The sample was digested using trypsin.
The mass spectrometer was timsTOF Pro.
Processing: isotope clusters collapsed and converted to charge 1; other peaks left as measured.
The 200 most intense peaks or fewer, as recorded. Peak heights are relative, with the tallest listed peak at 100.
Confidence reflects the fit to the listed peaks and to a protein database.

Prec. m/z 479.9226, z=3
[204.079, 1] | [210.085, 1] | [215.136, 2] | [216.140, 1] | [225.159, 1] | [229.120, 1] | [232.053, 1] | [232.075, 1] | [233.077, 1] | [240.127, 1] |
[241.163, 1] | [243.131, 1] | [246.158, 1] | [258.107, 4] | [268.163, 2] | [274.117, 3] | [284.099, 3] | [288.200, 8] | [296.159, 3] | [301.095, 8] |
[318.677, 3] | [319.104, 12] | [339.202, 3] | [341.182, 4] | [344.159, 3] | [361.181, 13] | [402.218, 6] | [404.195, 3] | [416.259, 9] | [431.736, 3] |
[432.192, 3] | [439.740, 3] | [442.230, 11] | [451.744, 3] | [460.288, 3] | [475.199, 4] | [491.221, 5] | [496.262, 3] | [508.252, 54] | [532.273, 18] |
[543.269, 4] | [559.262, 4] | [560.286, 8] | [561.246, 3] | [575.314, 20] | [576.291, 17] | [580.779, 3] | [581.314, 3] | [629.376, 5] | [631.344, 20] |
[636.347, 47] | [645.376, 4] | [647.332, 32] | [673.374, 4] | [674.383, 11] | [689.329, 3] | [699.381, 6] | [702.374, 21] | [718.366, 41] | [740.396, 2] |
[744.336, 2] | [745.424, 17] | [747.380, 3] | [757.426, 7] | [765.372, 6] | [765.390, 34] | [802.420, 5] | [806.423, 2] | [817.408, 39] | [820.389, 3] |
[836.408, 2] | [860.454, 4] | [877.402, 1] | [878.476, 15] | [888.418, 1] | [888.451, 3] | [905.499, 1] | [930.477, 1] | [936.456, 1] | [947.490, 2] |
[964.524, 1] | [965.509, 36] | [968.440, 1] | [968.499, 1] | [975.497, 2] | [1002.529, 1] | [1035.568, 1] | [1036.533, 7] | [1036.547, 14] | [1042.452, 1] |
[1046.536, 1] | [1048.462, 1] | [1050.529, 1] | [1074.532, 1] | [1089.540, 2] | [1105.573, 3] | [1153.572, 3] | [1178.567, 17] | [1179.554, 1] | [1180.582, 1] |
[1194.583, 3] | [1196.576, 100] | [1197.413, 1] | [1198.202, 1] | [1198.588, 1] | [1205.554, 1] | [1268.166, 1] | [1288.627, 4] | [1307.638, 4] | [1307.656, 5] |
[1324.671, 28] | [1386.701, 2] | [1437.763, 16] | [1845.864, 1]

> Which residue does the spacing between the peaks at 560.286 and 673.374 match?
Measured gap 113.088 versus residue mass 113.084: a match to leucine or isoleucine (L/I).

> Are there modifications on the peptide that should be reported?
Yes, it carries carbamidomethylation on C3 and deamidation on Q7.

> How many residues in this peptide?
It has 12 residues.

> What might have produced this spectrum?
1. LKC[+57.0215]ASLQ[+0.9840]KFGER [0.99]

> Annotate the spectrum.
204.079 (internal C[+57.0215]A-CO), 225.159 (b2-NH3), 232.075 (internal C[+57.0215]A), 318.677 (y5^2+), 344.159 (y3-NH3), 361.181 (y3), 402.218 (b3), 432.192 (internal C[+57.0215]ASL), 439.740 (y7^2+), 442.230 (y11^3+), 491.221 (y4-NH3), 508.252 (y4), 560.286 (b5), 636.347 (y5), 645.376 (a6), 673.374 (b6), 747.380 (y6-H2O), 765.390 (y6), 802.420 (b7), 860.454 (y7-H2O), 878.476 (y7), 947.490 (y8-H2O), 965.509 (y8), 1036.547 (y9), 1178.567 (y10-H2O), 1179.554 (y10-NH3), 1196.576 (y10), 1307.638 (y11-NH3), 1324.671 (y11), 1437.763 (precursor)